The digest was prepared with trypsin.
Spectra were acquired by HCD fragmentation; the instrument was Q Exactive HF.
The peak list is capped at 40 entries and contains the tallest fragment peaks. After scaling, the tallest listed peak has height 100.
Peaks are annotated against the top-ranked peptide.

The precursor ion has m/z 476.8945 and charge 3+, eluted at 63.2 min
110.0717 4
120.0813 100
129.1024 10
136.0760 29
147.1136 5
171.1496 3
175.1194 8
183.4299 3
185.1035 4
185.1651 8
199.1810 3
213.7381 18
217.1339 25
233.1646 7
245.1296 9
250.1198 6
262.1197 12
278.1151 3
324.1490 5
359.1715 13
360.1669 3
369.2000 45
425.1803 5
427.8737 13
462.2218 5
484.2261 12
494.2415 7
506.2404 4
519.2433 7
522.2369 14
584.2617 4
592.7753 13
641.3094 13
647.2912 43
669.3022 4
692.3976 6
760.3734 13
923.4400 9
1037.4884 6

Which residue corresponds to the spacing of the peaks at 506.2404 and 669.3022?
Gap: 163.0618 | Match: tyrosine (Y) | Residue mass: 163.0633

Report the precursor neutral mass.
First m/z − 1.00728, then × 3: 1427.662 Da.

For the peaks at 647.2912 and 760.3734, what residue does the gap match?
Difference 113.0822, in line with leucine or isoleucine (L/I) (residue mass 113.0841).

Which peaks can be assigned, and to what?
110.0717 [immonium H]; 120.0813 [immonium F]; 136.0760 [immonium Y]; 175.1194 [y1]; 185.1035 [y2++]; 217.1339 [a2]; 245.1296 [b2]; 250.1198 [internal NY-CO]; 262.1197 [internal FN]; 278.1151 [internal NY]; 324.1490 [y4++]; 359.1715 [internal PFN]; 369.2000 [y2]; 425.1803 [internal FNY]; 427.8737 [y9+++]; 462.2218 [y6++]; 484.2261 [y3]; 506.2404 [b4]; 519.2433 [y7++]; 522.2369 [internal PFNY]; 584.2617 [y8-NH3++]; 592.7753 [y8++]; 641.3094 [y9++]; 647.2912 [y4]; 669.3022 [b5]; 760.3734 [y5]; 923.4400 [y6]; 1037.4884 [y7]

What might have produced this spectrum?
FPFNYIYDH(+57.02)R
How sure: highly likely